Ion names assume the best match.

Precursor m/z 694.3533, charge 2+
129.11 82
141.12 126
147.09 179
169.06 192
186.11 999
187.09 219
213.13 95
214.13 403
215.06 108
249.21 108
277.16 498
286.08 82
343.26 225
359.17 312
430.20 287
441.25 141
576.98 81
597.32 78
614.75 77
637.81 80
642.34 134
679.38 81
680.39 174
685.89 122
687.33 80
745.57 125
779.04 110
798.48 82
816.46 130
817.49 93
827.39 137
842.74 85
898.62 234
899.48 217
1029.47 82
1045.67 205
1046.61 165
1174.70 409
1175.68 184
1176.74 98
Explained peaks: 147.09 -> y1 | 359.17 -> y3 | 430.20 -> y4 | 680.39 -> y6 | 898.62 -> y8 | 1045.67 -> y9 | 1174.70 -> y10 | 214.13 -> b2 | 343.26 -> b3 | 1029.47 -> b9 | 129.11 -> y1-H2O | 186.11 -> a2 | 827.39 -> y7 or b7-H2O | 1046.61 -> y9 M+1 | 1175.68 -> y10 M+1
Assignment: NVEFAFHLAPDK (confidence 99%)
Molecular formula: C65H94N16O18 | Calculated monoisotopic mass: 1386.6932 Da | Error: -0.8 ppm | Backbone bonds with an ion: 7 of 11 | Protein match: Glucanase (Ccel_0732, B8I7V4) | Residues: 163-174 | Taxon: Ruminiclostridium cellulolyticum

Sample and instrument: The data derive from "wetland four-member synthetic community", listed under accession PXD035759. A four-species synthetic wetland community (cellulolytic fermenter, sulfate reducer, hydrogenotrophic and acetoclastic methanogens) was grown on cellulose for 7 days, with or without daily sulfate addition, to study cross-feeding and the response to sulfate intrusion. Recorded for this sample: organism: Ruminiclostridium cellulolyticum + Desulfovibrio vulgaris + Methanospirillum hungatei + Methanosaeta concilii; strain: H10 + Hildenborough + JF-1 + GP6; material: cells (quad-culture cell pellet); medium: modified VM medium with 10 g/L cellulose. Cleaved with trypsin. Which instrument and fragmentation? LTQ Orbitrap Elite and HCD. Fragment masses are of low resolution, good to about 0.5 m/z.